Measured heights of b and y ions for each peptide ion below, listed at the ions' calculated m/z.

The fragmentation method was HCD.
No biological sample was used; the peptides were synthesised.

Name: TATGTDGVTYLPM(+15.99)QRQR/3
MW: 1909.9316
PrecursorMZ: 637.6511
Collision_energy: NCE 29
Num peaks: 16
173.092 53 b2
175.119 3 y1
274.140 9 b3
331.161 2 b4
416.216 4 y6²⁺
472.758 4 y7²⁺
554.290 11 y8²⁺
604.814 42 y9²⁺
654.348 10 y10²⁺
682.859 56 y11²⁺
740.372 35 y12²⁺
790.896 28 y13²⁺
819.407 60 y14²⁺
831.425 2 y6
869.931 100 y15²⁺
905.449 5 y16²⁺

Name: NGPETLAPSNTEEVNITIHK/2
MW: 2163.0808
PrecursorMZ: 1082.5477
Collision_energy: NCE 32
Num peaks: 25
147.113 1 y1
172.072 1 b2
269.124 7 b3
284.172 16 y2
397.256 4 y3
398.167 7 b4
498.303 13 y4
499.215 5 b5
611.388 5 y5
612.299 5 b6
683.336 10 b7
725.430 13 y6
741.383 7 y13²⁺
776.902 2 y14²⁺
824.499 7 y7
953.541 5 y8
997.015 1 y18²⁺
1025.526 1 y19²⁺
1183.632 4 y10
1297.675 3 y11
1384.707 5 y12
1481.759 100 y13
1552.797 35 y14
1665.881 8 y15
1766.928 3 y16

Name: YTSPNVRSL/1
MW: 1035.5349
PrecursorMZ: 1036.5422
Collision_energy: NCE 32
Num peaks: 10
352.150 6 b3
375.235 21 y3
474.303 20 y4
563.246 22 b5
662.314 29 b6
685.399 60 y6
772.431 27 y7
818.416 100 b7
873.479 7 y8
905.448 29 b8

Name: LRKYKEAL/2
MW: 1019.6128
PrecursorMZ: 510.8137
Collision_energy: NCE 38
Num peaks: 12
132.102 63 y1
203.139 65 y2
270.192 26 b2
345.227 66 b5²⁺
398.287 21 b3
409.748 58 b6²⁺
445.266 100 b7²⁺
454.272 52 y7²⁺
561.351 40 b4
689.446 95 b5
818.488 50 b6
907.536 24 y7

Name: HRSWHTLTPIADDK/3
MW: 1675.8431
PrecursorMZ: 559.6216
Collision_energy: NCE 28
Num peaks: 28
147.113 29 y1
262.140 74 y2
329.674 16 y6²⁺
352.672 48 b5²⁺
377.167 10 y3
380.198 13 y7²⁺
403.196 48 b6²⁺
436.740 13 y8²⁺
448.204 16 y4
459.738 42 b7²⁺
487.264 3 y9²⁺
510.262 42 b8²⁺
558.789 13 b9²⁺
561.288 10 y5
567.279 10 b4
615.331 6 b10²⁺
650.849 10 b11²⁺
658.341 100 y6
704.338 32 b5
708.363 52 b12²⁺
759.388 58 y7
765.876 19 b13²⁺
770.399 3 y13²⁺
805.385 6 b6
872.472 32 y8
918.469 6 b7
973.520 26 y9
1019.517 19 b8

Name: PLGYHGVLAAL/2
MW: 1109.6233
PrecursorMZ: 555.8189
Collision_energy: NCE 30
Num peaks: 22
132.102 77 y1
203.139 71 y2
211.144 13 b2
268.166 4 b3
274.176 7 y3
284.648 2 b5²⁺
313.158 23 b6²⁺
362.692 77 b7²⁺
387.260 2 y4
419.235 100 b8²⁺
431.229 3 b4
454.753 79 b9²⁺
490.272 17 b10²⁺
568.288 12 b5
625.309 14 b6
680.409 3 y7
724.378 37 b7
837.462 33 b8
900.494 7 y9
908.499 53 b9
979.536 32 b10
1013.578 4 y10

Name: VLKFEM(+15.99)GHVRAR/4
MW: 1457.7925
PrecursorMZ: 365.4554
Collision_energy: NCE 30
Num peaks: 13
175.119 16 y1
213.160 2 b2
246.156 4 y2
319.696 4 y5²⁺
348.207 12 y6²⁺
411.215 7 b7²⁺
416.221 32 y10³⁺
421.724 14 y7²⁺
453.915 7 y11³⁺
486.246 21 y8²⁺
501.326 4 y4
559.780 100 y9²⁺
623.827 14 y10²⁺

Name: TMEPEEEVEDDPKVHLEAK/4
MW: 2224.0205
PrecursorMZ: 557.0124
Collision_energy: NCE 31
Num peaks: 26
147.113 20 y1
218.150 22 y2
233.095 35 b2
307.855 3 y8³⁺
347.193 7 y3
362.138 13 b3
412.753 2 y7²⁺
459.191 4 b4
460.277 4 y4
460.577 2 y12³⁺
461.279 100 y8²⁺
518.793 7 y9²⁺
576.306 18 y10²⁺
597.336 13 y5
621.971 27 y16³⁺
640.828 40 y11²⁺
690.362 31 y12²⁺
696.404 12 y6
754.883 16 y13²⁺
819.404 15 y14²⁺
846.319 6 b7
883.926 10 y15²⁺
921.552 16 y8
932.452 3 y16²⁺
1036.579 2 y9
1151.605 2 y10

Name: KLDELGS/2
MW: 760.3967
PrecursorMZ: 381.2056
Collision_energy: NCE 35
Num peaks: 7
106.050 100 y1
163.071 51 y2
242.186 9 b2
357.213 18 b3
486.256 49 b4
599.340 11 b5
656.361 4 b6

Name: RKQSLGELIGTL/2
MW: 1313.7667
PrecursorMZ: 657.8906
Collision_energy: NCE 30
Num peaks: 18
132.102 12 y1
233.150 36 y2
285.203 4 b2
290.171 14 y3
400.225 15 b7²⁺
403.255 7 y4
413.262 5 b3
456.767 100 b8²⁺
500.294 4 b4
513.309 48 b9²⁺
541.819 13 b10²⁺
592.343 22 b11²⁺
613.378 11 b5
670.399 6 b6
799.442 32 b7
912.526 68 b8
1025.610 44 b9
1082.632 24 b10

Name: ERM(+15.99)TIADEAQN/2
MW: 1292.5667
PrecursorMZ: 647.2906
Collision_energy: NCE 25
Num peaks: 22
133.061 64 y1
261.119 83 y2
286.151 5 b2
332.156 27 y3
359.681 1 b6²⁺
417.195 11 b7²⁺
433.186 4 b3
461.199 10 y4
481.716 82 b8²⁺
517.235 73 b9²⁺
534.234 8 b4
576.226 10 y5
581.264 45 b10²⁺
647.318 100 b5
718.355 43 b6
760.347 2 y7
833.382 32 b7
861.395 1 y8
962.425 60 b8
1008.430 1 y9
1033.462 90 b9
1161.521 36 b10